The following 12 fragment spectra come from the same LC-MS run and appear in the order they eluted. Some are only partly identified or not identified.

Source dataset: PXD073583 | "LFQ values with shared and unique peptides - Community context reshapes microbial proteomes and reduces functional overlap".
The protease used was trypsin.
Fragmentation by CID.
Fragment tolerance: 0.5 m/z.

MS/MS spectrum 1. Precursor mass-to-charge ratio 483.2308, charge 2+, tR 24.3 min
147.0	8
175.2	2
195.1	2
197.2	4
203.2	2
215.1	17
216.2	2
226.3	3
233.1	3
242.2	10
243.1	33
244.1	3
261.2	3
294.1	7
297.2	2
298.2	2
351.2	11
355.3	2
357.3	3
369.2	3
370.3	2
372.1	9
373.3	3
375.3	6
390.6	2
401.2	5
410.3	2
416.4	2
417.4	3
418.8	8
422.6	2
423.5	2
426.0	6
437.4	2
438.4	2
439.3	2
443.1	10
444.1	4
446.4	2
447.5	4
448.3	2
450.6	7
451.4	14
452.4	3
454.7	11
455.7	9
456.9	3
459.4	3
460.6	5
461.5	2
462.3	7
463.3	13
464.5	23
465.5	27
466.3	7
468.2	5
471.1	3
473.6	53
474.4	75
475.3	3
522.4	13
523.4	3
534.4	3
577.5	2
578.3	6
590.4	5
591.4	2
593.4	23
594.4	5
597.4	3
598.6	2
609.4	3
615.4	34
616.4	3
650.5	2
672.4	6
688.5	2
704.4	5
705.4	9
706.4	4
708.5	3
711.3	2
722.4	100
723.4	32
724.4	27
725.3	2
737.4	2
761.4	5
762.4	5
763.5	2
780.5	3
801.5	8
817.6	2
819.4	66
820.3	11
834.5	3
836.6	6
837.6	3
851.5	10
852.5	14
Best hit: IEEAFNN[Deamidated]K [25%]; or IEEAFNNK as its M+1 isotope [15%]; or IEEAFN[Deamidated]NK [5%]
Fragment assignments (best match): [(147.0, "y1"), (215.1, "a2"), (243.1, "b2"), (372.1, "b3"), (373.3, "b3 M+1"), (443.1, "b4"), (444.1, "b4 M+1"), (474.4, "precursor-H2O 2+"), (590.4, "b5"), (591.4, "b5 M+1"), (704.4, "b6"), (705.4, "y6-H2O"), (819.4, "b7"), (820.3, "b7 M+1"), (852.5, "y7")]

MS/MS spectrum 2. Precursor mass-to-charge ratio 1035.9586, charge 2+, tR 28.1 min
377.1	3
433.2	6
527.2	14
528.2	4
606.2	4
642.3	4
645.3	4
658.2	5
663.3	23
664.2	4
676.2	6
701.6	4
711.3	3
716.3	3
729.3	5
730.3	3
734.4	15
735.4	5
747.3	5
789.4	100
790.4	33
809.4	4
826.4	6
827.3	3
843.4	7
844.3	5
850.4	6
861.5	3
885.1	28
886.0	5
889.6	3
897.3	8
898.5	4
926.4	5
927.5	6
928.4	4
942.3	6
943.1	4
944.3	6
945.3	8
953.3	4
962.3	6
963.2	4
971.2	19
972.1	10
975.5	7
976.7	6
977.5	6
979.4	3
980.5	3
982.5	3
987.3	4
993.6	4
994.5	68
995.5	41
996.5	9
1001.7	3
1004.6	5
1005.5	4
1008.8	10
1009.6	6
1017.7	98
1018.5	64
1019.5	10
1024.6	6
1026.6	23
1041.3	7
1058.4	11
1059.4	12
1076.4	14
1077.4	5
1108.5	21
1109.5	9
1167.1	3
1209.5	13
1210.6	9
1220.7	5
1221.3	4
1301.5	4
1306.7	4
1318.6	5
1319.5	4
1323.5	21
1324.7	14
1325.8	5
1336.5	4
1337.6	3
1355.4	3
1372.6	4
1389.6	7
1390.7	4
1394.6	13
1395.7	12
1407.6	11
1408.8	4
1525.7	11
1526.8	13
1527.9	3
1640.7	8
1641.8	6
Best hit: EGDKDMANTNPYAGTQTEK as its M+1 isotope [99%]
Modified residues: none
Molecular formula: C84H132N24O35S
Monoisotopic mass: 2068.9008 Da
Protein: Rubrerythrin (SAMN02745229_01970, A0A1M5Z3B4)
Fragment assignments: [(377.1, "y3"), (527.2, "b5-H2O"), (606.2, "y5"), (645.3, "y6-H2O"), (658.2, "b6-H2O"), (663.3, "y6"), (664.2, "y6 M+1"), (716.3, "y7-H2O"), (729.3, "b7-H2O"), (734.4, "y7"), (735.4, "y7 M+1"), (747.3, "b7"), (843.4, "b8-H2O"), (885.1, "y16 2+"), (897.3, "y8"), (898.5, "y8 M+1"), (944.3, "b9-H2O"), (945.3, "b9-NH3"), (962.3, "b9"), (963.2, "b9 M+1"), (971.2, "y18 2+"), (977.5, "y9-NH3"), (994.5, "y9"), (995.5, "y9 M+1"), (1026.6, "precursor-H2O 2+"), (1058.4, "b10-H2O"), (1059.4, "b10-NH3"), (1076.4, "b10"), (1077.4, "b10 M+1"), (1108.5, "y10"), (1109.5, "y10 M+1"), (1209.5, "y11"), (1210.6, "y11 M+1"), (1318.6, "b12-H2O"), (1323.5, "y12"), (1324.7, "y12 M+1"), (1336.5, "b12"), (1337.6, "b12 M+1"), (1389.6, "b13-H2O"), (1390.7, "b13-H2O M+1"), (1394.6, "y13"), (1395.7, "y13 M+1"), (1407.6, "b13"), (1408.8, "b13 M+1"), (1525.7, "y14"), (1526.8, "y14 M+1"), (1640.7, "y15"), (1641.8, "y15 M+1")]

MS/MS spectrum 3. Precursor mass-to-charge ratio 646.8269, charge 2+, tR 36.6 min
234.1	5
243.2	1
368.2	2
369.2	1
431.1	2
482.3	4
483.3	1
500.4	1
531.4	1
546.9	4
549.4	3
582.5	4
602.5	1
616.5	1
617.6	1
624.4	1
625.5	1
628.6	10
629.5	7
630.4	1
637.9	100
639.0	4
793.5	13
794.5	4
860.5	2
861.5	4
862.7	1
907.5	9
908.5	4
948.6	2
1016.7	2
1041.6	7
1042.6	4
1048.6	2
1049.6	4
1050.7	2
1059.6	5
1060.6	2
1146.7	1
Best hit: AQ[Deamidated]GKNPFSLDSK [80%]; or AQGKN[Deamidated]PFSLDSK [15%]
The doubt is over which residue is modified.
Protein: Pyruvate-flavodoxin oxidoreductase (MELS_2044, G0VLR3)
Fragment assignments (best match): [(234.1, "y2"), (368.2, "b4-H2O"), (482.3, "b5-H2O"), (500.4, "b5"), (546.9, "y10 2+"), (549.4, "y5"), (637.9, "precursor-H2O 2+"), (793.5, "y7"), (794.5, "y7 M+1"), (907.5, "y8"), (908.5, "y8 M+1"), (1041.6, "b10-H2O"), (1059.6, "b10"), (1060.6, "b10 M+1"), (1146.7, "b11")]

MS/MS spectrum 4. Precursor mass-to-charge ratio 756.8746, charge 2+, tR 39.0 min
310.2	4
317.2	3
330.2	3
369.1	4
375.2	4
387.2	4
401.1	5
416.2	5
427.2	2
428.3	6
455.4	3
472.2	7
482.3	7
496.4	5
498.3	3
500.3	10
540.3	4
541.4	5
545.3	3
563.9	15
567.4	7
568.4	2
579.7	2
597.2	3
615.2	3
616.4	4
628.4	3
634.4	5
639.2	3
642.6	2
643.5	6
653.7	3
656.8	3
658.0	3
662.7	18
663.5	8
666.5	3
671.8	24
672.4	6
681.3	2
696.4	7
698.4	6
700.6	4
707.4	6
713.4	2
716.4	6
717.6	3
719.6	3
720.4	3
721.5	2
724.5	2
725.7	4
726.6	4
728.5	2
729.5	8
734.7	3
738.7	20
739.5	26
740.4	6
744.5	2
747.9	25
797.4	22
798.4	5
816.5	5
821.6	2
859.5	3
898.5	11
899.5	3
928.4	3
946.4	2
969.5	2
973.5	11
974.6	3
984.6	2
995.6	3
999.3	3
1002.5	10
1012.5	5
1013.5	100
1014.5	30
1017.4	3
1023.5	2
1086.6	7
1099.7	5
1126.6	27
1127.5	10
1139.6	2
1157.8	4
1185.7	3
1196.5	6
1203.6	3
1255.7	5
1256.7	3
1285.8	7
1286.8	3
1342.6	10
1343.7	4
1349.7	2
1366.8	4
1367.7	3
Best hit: VASELN[Deamidated]TTEASVYK [99%]
Modified residues: deamidation on N6
Molecular formula: C65H105N15O26
Monoisotopic mass: 1511.7355 Da
Protein: Multifunctional fusion protein (secD, A0A1M6EX27)
Fragment assignments: [(310.2, "y2"), (369.1, "b4-H2O"), (387.2, "b4"), (472.2, "a5"), (482.3, "b5-H2O"), (496.4, "y4"), (500.3, "b5"), (563.9, "y10 2+"), (567.4, "y5"), (568.4, "y5 M+1"), (597.2, "b6-H2O"), (671.8, "y12 2+"), (696.4, "y6"), (716.4, "b7"), (717.6, "b7 M+1"), (747.9, "precursor-H2O 2+"), (797.4, "y7"), (798.4, "y7 M+1"), (898.5, "y8"), (899.5, "y8 M+1"), (928.4, "b9-H2O"), (946.4, "b9"), (995.6, "y9-H2O"), (1013.5, "y9"), (1014.5, "y9 M+1"), (1126.6, "y10"), (1127.5, "y10 M+1"), (1185.7, "b12-H2O"), (1203.6, "b12"), (1255.7, "y11"), (1256.7, "y11 M+1"), (1342.6, "y12"), (1343.7, "y12 M+1"), (1349.7, "b13-NH3")]

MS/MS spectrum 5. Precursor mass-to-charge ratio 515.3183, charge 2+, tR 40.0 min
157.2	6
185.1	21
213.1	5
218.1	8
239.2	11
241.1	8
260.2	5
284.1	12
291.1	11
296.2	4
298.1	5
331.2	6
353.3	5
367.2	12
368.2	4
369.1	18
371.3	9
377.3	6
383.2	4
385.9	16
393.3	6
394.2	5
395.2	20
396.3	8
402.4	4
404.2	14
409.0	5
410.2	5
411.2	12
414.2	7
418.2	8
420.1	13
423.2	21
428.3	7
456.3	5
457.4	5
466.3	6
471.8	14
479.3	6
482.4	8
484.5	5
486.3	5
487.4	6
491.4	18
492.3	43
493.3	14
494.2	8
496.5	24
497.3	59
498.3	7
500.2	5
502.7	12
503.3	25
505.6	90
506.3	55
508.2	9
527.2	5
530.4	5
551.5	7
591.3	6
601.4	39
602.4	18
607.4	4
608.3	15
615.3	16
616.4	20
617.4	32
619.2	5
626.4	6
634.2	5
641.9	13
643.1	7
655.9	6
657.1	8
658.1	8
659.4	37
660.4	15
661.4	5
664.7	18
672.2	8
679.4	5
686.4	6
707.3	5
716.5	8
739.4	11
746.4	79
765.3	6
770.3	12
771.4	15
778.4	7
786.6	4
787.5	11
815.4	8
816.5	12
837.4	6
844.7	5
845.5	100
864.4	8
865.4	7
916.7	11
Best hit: IAVSGVVISGK [99%]
Modified residues: none
Molecular formula: C46H84N12O14
Monoisotopic mass: 1028.6230 Da
Protein: PmbA protein (SAMN02745229_01035, A0A1M5WJE8)
Fragment assignments: [(157.2, "a2"), (185.1, "b2"), (284.1, "b3"), (291.1, "y3"), (353.3, "b4-H2O"), (371.3, "b4"), (404.2, "y4"), (410.2, "b5-H2O"), (423.2, "y9 2+"), (428.3, "b5"), (486.3, "y5-NH3"), (503.3, "y5"), (506.3, "precursor-H2O 2+"), (602.4, "y6"), (608.3, "b7-H2O"), (626.4, "b7"), (659.4, "y7"), (660.4, "y7 M+1"), (739.4, "b8"), (746.4, "y8"), (845.5, "y9"), (916.7, "y10")]

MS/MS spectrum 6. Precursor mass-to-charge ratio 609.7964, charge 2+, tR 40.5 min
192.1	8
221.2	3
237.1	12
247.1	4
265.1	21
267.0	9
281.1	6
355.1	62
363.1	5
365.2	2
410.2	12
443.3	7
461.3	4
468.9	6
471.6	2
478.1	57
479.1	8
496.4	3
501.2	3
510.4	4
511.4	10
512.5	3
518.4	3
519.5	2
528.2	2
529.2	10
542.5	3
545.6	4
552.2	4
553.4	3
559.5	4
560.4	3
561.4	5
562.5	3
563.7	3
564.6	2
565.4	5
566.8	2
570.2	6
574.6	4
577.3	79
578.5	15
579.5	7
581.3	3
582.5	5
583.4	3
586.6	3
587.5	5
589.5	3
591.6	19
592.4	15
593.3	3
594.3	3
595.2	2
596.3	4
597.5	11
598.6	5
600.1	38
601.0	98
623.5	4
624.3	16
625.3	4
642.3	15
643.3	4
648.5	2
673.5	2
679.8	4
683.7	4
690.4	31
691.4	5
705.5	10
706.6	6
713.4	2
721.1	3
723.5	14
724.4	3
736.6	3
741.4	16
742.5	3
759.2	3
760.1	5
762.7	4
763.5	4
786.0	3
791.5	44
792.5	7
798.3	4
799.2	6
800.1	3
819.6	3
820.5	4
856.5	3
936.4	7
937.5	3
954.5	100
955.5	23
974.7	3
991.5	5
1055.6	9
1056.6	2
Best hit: YTYTLVN[Deamidated]SEK [99%]
Modified residues: deamidation on N7
Molecular formula: C55H83N11O20
Monoisotopic mass: 1217.5816 Da
Protein: PmbA protein (SAMN02745229_01035, A0A1M5WJE8)
Fragment assignments: [(237.1, "a2"), (247.1, "b2-H2O"), (265.1, "b2"), (363.1, "y3"), (410.2, "b3-H2O"), (478.1, "y4 or y8 2+"), (511.4, "b4-H2O"), (512.5, "b4-H2O M+1"), (529.2, "b4"), (577.3, "y5"), (601.0, "precursor-H2O 2+"), (624.3, "b5-H2O"), (625.3, "b5-H2O M+1"), (642.3, "b5"), (643.3, "b5 M+1"), (690.4, "y6"), (691.4, "y6 M+1"), (723.5, "b6-H2O"), (724.4, "b6-H2O M+1"), (741.4, "b6"), (742.5, "b6 M+1"), (791.5, "y7"), (792.5, "y7 M+1"), (856.5, "b7"), (954.5, "y8"), (955.5, "y8 M+1"), (1055.6, "y9"), (1056.6, "y9 M+1")]

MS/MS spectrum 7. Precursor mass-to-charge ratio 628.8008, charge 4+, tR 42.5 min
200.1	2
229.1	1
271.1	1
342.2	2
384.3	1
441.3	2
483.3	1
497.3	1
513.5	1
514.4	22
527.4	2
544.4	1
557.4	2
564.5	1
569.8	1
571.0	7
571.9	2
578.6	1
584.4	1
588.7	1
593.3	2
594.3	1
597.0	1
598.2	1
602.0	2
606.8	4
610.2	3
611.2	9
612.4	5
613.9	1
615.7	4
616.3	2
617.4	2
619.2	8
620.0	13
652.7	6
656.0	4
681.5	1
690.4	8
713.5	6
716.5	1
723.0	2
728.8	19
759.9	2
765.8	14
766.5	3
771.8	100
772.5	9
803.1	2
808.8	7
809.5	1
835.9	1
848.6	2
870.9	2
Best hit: AQEDLSKAEDN[Deamidated]GLSGDSLTNYKR [95%]
Modified residues: deamidation on N11
Molecular formula: C103H166N30O43
Monoisotopic mass: 2511.1725 Da
Protein: RND family efflux transporter, MFP subunit (SAMN02745229_03661, A0A1M6E4U2)
Fragment assignments: [(514.4, "y14 3+"), (527.4, "y9 2+"), (571.0, "y10 2+"), (652.7, "y18 3+"), (656.0, "y12 2+"), (690.4, "y19 3+"), (713.5, "y13 2+"), (728.8, "y20 3+"), (765.8, "y21-H2O 3+"), (771.8, "y21 3+"), (772.5, "b7")]

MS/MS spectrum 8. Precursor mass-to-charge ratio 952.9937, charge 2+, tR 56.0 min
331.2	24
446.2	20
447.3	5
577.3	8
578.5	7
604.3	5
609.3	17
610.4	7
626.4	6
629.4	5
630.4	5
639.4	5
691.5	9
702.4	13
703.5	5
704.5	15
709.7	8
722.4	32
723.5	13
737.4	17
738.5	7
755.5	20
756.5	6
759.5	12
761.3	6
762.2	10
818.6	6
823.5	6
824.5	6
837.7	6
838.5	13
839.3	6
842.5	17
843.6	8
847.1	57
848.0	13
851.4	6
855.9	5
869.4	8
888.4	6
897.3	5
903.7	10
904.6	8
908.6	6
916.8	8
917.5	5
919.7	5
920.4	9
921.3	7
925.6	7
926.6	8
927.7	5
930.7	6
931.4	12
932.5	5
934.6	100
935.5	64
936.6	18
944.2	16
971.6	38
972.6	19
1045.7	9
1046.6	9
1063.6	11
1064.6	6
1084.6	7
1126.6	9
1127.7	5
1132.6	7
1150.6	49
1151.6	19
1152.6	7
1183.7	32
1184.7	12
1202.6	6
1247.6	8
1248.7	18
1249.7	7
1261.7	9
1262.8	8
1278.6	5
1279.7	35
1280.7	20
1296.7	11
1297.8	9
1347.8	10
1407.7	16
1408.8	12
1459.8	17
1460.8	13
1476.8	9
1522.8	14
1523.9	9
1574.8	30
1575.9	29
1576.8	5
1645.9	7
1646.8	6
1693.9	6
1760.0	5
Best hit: VIGLDKESEPDIYN[Deamidated]AIK [99%]
Modified residues: deamidation on N14
Molecular formula: C85H137N19O30
Monoisotopic mass: 1903.9779 Da
Fragment assignments: [(331.2, "y3"), (446.2, "y4"), (447.3, "y4 M+1"), (609.3, "y5"), (610.4, "y5 M+1"), (626.4, "b6"), (704.5, "y12 2+ or y6-H2O"), (722.4, "y6"), (723.5, "y6 M+1"), (737.4, "b7-H2O"), (755.5, "b7"), (756.5, "b7 M+1"), (762.2, "y13 2+"), (818.6, "y14 2+"), (842.5, "b8"), (843.6, "b8 M+1"), (847.1, "y15 2+"), (903.7, "y16 2+"), (934.6, "y8"), (935.5, "y8 M+1"), (944.2, "precursor-H2O 2+"), (971.6, "b9"), (972.6, "b9 M+1"), (1063.6, "y9"), (1064.6, "y9 M+1"), (1132.6, "y10-H2O"), (1150.6, "y10"), (1151.6, "y10 M+1"), (1183.7, "b11"), (1184.7, "b11 M+1"), (1261.7, "y11-H2O"), (1262.8, "y11-H2O M+1"), (1278.6, "b12-H2O"), (1279.7, "y11"), (1280.7, "y11 M+1"), (1296.7, "b12"), (1297.8, "b12 M+1"), (1407.7, "y12"), (1408.8, "y12 M+1"), (1459.8, "b13"), (1460.8, "b13 M+1"), (1522.8, "y13"), (1523.9, "y13 M+1"), (1574.8, "b14"), (1575.9, "b14 M+1"), (1645.9, "b15"), (1646.8, "b15 M+1")]

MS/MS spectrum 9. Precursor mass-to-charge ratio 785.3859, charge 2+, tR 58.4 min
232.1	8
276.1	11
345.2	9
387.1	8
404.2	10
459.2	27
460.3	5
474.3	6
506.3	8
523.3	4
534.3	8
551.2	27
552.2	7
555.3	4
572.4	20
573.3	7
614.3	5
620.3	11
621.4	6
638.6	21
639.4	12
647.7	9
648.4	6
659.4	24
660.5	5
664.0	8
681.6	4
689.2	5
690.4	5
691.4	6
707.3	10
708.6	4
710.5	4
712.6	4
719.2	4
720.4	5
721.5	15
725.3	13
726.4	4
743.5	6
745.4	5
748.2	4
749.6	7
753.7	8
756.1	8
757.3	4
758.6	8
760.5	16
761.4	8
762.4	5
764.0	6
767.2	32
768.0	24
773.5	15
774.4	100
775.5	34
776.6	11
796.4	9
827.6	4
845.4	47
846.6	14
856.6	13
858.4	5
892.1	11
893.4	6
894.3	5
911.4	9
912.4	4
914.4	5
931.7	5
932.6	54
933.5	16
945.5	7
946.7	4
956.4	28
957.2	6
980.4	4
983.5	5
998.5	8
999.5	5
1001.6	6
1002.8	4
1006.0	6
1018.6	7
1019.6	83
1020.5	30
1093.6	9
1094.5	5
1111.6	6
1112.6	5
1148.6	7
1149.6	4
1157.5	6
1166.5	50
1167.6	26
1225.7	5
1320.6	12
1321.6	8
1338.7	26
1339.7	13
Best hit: AGFQFSSAN[Deamidated]SINIGR [99%]
Modified residues: deamidation on N9
Molecular formula: C68H104N20O23
Monoisotopic mass: 1568.7583 Da
Fragment assignments: [(232.1, "y2"), (276.1, "b3"), (345.2, "y3"), (387.1, "b4-NH3"), (404.2, "b4"), (459.2, "y4"), (460.3, "y4 M+1"), (523.3, "a5"), (534.3, "b5-NH3"), (551.2, "b5"), (552.2, "b5 M+1"), (555.3, "y5-NH3"), (572.4, "y5"), (573.3, "y5 M+1"), (620.3, "b6-H2O"), (659.4, "y6"), (660.5, "y6 M+1"), (707.3, "b7-H2O"), (721.5, "y13 2+"), (725.3, "b7"), (726.4, "b7 M+1"), (774.4, "y7"), (775.5, "y7 M+1"), (796.4, "b8"), (845.4, "y8"), (846.6, "y8 M+1"), (893.4, "b9-H2O"), (911.4, "b9"), (912.4, "b9 M+1"), (914.4, "y9-H2O"), (932.6, "y9"), (933.5, "y9 M+1"), (980.4, "b10-H2O"), (998.5, "b10"), (999.5, "b10 M+1"), (1001.6, "y10-H2O"), (1002.8, "y10-H2O M+1"), (1019.6, "y10"), (1020.5, "y10 M+1"), (1111.6, "b11"), (1112.6, "b11 M+1"), (1148.6, "y11-H2O"), (1166.5, "y11"), (1167.6, "y11 M+1"), (1320.6, "b13-H2O"), (1338.7, "b13"), (1339.7, "b13 M+1")]

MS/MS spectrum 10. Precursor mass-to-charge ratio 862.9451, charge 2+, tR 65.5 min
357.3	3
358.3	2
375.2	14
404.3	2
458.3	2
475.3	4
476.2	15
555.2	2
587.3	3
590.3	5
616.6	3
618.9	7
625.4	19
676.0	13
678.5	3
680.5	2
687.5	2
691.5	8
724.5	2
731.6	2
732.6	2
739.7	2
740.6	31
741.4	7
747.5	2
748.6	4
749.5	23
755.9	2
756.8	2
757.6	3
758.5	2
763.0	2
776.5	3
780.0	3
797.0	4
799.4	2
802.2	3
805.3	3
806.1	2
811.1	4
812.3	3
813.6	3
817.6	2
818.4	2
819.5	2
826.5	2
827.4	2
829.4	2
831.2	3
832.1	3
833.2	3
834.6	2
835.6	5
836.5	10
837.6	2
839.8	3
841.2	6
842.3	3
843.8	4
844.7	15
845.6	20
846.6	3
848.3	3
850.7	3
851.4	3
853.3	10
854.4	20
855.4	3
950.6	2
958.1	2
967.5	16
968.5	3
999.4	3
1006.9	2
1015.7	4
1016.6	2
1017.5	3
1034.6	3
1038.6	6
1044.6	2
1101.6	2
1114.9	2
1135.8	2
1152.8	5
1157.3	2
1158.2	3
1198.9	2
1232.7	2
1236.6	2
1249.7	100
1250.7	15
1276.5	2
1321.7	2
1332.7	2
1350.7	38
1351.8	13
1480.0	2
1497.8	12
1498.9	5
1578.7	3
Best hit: NLFTPNAIYTN[Deamidated]ASGLK [99%]
Modified residues: deamidation on N11
Molecular formula: C78H121N19O25
Monoisotopic mass: 1723.8781 Da
Protein: 5'-nucleotidase (SAMN02745229_03951, A0A1M6FPE3)
Fragment assignments: [(357.3, "b3-H2O"), (375.2, "b3"), (404.3, "y4"), (475.3, "y5"), (476.2, "b4"), (590.3, "y6"), (625.4, "y12 2+"), (676.0, "y13 2+"), (691.5, "y7"), (740.6, "y14-H2O 2+ or b7-H2O"), (749.5, "y14 2+"), (836.5, "y8-H2O"), (837.6, "y8-H2O M+1"), (950.6, "y9-NH3"), (967.5, "y9"), (968.5, "y9 M+1"), (1017.5, "b9-NH3"), (1034.6, "b9"), (1038.6, "y10"), (1249.7, "y12"), (1321.7, "b12"), (1332.7, "y13-H2O"), (1350.7, "y13"), (1351.8, "y13 M+1"), (1497.8, "y14"), (1498.9, "y14 M+1")]

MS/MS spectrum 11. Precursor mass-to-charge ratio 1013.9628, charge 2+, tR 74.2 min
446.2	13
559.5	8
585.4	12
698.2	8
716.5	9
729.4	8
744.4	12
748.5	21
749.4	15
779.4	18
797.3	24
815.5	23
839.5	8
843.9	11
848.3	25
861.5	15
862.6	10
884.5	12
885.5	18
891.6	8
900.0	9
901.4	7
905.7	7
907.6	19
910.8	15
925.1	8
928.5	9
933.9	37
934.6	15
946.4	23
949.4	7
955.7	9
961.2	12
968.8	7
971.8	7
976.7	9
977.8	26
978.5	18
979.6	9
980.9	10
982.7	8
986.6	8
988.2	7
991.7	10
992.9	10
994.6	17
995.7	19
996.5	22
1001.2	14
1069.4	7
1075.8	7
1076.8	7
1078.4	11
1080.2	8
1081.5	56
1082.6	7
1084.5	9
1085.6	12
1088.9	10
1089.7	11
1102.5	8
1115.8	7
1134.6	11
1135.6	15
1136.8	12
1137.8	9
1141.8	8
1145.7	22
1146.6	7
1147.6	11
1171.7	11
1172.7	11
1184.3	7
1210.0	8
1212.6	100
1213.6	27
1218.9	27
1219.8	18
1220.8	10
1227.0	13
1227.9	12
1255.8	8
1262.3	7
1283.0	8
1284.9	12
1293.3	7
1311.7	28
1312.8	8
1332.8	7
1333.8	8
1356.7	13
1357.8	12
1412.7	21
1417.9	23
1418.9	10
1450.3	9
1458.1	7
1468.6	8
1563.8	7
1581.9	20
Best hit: ESDPWTVMSSYNAIN[Deamidated]GVR [95%]
Modified residues: deamidation on N15
Molecular formula: C87H131N23O31S
Monoisotopic mass: 2025.9102 Da
Protein: Beta-glucosidase (SAMN02745229_03233, A0A1M6BW99)
Fragment assignments: [(446.2, "y4"), (559.5, "y5"), (698.2, "b6-H2O"), (716.5, "b6"), (744.4, "y7"), (815.5, "b7"), (907.6, "y8"), (946.4, "b8"), (949.4, "y17 2+"), (994.6, "y9"), (1081.5, "y10"), (1082.6, "y10 M+1"), (1102.5, "b10-H2O"), (1212.6, "y11"), (1213.6, "y11 M+1"), (1311.7, "y12"), (1312.8, "y12 M+1"), (1412.7, "y13"), (1468.6, "b13"), (1563.8, "b14-H2O")]

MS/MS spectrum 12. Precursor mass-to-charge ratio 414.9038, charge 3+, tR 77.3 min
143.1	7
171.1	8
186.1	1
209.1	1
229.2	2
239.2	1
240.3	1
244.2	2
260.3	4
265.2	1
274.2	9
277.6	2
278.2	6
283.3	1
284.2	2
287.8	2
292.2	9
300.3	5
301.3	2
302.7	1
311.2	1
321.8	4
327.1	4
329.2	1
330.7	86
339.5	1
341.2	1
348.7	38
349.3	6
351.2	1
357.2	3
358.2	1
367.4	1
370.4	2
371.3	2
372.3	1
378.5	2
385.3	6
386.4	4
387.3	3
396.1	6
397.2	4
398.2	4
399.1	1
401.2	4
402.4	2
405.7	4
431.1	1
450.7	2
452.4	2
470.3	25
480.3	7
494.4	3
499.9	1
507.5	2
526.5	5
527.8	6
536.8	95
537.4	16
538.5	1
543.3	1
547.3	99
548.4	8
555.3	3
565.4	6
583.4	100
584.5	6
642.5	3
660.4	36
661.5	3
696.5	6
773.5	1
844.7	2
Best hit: GIIDAILN[Deamidated]GDIK [90%]
Modified residues: deamidation on N8
Molecular formula: C55H95N13O19
Monoisotopic mass: 1241.6867 Da
Protein: Phosphoenolpyruvate carboxykinase (ATP) (pckA, A0A1M6AEM9)
Fragment assignments: [(143.1, "a2"), (171.1, "b2"), (260.3, "y2"), (274.2, "y5 2+"), (292.2, "b6 2+"), (330.7, "y6 2+"), (348.7, "b7 2+"), (452.4, "b5-H2O"), (470.3, "b5"), (480.3, "y9 2+"), (536.8, "y10 2+"), (547.3, "y5"), (548.4, "y5 M+1"), (565.4, "b6-H2O"), (583.4, "b6"), (584.5, "b6 M+1"), (660.4, "y6"), (661.5, "y6 M+1"), (696.5, "b7")]